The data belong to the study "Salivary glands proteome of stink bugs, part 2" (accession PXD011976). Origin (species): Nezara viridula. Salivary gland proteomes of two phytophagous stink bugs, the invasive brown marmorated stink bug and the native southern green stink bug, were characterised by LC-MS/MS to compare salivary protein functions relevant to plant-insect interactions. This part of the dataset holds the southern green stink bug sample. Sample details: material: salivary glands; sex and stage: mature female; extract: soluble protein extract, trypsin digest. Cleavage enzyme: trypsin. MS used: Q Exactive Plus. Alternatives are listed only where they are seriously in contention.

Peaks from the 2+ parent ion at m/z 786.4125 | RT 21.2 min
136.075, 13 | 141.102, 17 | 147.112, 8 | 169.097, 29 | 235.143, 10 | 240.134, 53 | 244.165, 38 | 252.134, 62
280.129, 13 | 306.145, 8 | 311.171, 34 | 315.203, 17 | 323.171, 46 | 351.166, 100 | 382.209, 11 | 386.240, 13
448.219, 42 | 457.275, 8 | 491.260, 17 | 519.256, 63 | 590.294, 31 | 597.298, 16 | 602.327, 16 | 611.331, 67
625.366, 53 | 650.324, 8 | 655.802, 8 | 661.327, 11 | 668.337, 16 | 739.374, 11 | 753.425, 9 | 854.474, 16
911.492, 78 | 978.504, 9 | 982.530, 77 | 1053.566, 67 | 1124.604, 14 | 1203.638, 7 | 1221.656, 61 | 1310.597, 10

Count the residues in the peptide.
It has 18 residues.

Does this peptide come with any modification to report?
Yes, the peptide bears cyclisation to pyroglutamate on the N-terminus.

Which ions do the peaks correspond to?
147.112 -> y1 +K | 244.165 -> y2 +P | 315.203 -> y3 +A | 386.240 -> y4 +A | 457.275 -> y5 +A | 625.366 -> y7 +PA | 753.425 -> y8 +Q | 854.474 -> y9 +T | 911.492 -> y10 +G | 982.530 -> y11 +A | 1053.566 -> y12 +A | 1124.604 -> y13 +A | 1221.656 -> y14 +P | 611.331 -> y14 2+ | 280.129 -> b3 +[Gln->pyro-Glu]-QPA | 351.166 -> b4 +A | 448.219 -> b5 +P | 519.256 -> b6 +A | 590.294 -> b7 +A | 661.327 -> b8 +A | 1203.638 -> y14-H2O | 602.327 -> y14-H2O 2+ | 252.134 -> a3 | 323.171 -> a4 | 491.260 -> a6 | 141.102 -> int(PA-CO) | 169.097 -> int(PA) | 240.134 -> int(PAA) | 311.171 -> int(AAPA) | 382.209 -> int(PAAAA)

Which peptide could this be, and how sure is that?
[Gln->pyro-Glu]-QPAAPAAAGTQPAAAAPK (prob. 99%)